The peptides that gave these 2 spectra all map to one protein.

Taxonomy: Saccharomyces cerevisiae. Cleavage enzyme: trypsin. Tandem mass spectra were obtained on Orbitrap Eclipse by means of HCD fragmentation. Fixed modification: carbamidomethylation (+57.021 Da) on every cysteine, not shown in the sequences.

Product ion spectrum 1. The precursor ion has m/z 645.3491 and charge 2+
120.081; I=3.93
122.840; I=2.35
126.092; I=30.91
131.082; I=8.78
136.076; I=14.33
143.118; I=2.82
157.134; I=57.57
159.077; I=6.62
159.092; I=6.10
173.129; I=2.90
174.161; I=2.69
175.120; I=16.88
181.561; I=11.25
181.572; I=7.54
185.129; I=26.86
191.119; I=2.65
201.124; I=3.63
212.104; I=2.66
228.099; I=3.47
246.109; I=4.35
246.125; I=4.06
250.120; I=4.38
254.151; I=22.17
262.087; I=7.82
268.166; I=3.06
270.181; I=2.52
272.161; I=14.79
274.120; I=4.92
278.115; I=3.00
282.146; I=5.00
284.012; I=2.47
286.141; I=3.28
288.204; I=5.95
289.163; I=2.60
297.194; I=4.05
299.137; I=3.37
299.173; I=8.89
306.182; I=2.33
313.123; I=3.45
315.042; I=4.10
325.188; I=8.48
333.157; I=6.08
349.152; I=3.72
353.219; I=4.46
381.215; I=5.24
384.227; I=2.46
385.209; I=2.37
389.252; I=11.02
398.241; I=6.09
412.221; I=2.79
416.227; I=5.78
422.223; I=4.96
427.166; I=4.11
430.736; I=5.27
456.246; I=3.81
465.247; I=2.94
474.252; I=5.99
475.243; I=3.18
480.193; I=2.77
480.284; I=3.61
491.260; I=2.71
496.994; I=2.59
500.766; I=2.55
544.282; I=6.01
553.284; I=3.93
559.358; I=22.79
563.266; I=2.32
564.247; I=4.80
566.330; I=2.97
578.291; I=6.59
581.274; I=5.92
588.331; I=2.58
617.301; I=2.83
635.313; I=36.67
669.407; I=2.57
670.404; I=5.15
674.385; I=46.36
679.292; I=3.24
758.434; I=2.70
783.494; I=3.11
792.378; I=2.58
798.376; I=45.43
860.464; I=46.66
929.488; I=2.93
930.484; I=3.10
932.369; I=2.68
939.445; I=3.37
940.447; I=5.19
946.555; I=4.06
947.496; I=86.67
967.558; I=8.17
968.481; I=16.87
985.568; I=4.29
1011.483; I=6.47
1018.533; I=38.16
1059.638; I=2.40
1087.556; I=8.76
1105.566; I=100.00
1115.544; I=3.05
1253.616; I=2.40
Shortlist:
#1 ALSASWDK(ac)TLR (confidence 0.99)
Matched peaks: {"imm(K(ac)-NH3)": 126.09, "int(SA-CO)": 131.08, "imm(K(ac))": 143.12, "a2+": 157.13, "int(SA)": 159.08, "imm(W)": 159.09, "int(LS-CO)": 173.13, "y1+": 175.12, "b2+": 185.13, "int(LS)": 201.12, "int(SAS-H2O)": 228.10, "int(SAS)": 246.11, "int(SW-CO)": 246.13, "b3-H2O+": 254.15, "b3+": 272.16, "int(SW)": 274.12, "int(DK(ac))": 286.14, "y2+": 288.20, "b4-H2O+": 325.19, "y3+": 389.25, "b5-H2O+": 412.22, "y6-NH3++": 422.22, "y6++": 430.74, "y7-H2O++": 465.25, "y7++": 474.25, "y8-H2O++": 500.77, "y9-H2O++": 544.28, "y9++": 553.28, "y4+": 559.36, "y5+": 674.39, "y6+": 860.46, "y7-H2O+": 929.49, "y7-H2O+ isotope": 930.48, "y7+": 947.50, "y8+": 1018.53, "y9-H2O+": 1087.56, "y9+": 1105.57}

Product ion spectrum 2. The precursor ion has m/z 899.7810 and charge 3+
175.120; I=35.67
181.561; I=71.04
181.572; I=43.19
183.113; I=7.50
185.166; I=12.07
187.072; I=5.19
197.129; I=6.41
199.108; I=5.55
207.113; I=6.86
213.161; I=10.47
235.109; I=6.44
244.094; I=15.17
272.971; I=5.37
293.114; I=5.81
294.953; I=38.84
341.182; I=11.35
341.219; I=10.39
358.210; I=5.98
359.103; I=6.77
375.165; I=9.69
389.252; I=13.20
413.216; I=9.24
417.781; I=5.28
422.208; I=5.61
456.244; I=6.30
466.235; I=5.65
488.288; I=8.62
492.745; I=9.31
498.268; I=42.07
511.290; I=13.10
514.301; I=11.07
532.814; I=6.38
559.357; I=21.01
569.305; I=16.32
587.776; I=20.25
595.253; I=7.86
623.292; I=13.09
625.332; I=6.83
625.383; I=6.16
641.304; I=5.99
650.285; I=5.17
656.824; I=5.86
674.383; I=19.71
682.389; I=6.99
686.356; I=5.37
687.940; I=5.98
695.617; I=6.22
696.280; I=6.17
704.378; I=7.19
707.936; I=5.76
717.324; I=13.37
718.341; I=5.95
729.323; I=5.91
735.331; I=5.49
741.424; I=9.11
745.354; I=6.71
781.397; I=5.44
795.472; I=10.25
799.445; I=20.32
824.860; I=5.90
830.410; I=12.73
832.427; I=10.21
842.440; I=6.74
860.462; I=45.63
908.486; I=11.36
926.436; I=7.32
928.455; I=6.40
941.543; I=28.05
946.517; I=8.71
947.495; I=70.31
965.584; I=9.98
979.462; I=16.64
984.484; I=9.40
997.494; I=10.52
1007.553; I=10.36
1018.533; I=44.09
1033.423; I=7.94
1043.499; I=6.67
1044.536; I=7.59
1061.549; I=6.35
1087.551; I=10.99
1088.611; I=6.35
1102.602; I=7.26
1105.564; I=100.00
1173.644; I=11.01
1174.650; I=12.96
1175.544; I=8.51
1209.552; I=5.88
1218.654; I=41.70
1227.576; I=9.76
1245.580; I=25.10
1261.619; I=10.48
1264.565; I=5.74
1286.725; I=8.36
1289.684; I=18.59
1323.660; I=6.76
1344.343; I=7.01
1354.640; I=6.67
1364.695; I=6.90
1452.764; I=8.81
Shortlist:
#1 IVQDCTLTADGAYALSASWDK(ac)TLR (confidence 0.99)
Matched peaks: {"y1+": 175.12, "a2+": 185.17, "b2+": 213.16, "int(ADG)": 244.09, "b3+": 341.22, "y3+": 389.25, "b4+": 456.24, "y4+": 559.36, "y5+": 674.38, "b6+": 717.32, "b7+": 830.41, "y6+": 860.46, "y7+": 947.50, "b9-H2O+": 984.48, "y8+": 1018.53, "y9-H2O+": 1087.55, "y9+": 1105.56, "y10+": 1218.65, "b12-H2O+": 1227.58, "b12+": 1245.58, "y11+": 1289.68, "y12+": 1452.76}

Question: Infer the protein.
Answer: Small ribosomal subunit protein RACK1 (ASC1, P38011).

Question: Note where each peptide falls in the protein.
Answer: IVQDCTLTADGAYALSASWDKTLR (67-90), ALSASWDKTLR (80-90).

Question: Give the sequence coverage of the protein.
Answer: 8%, that is 24 of 319 residues.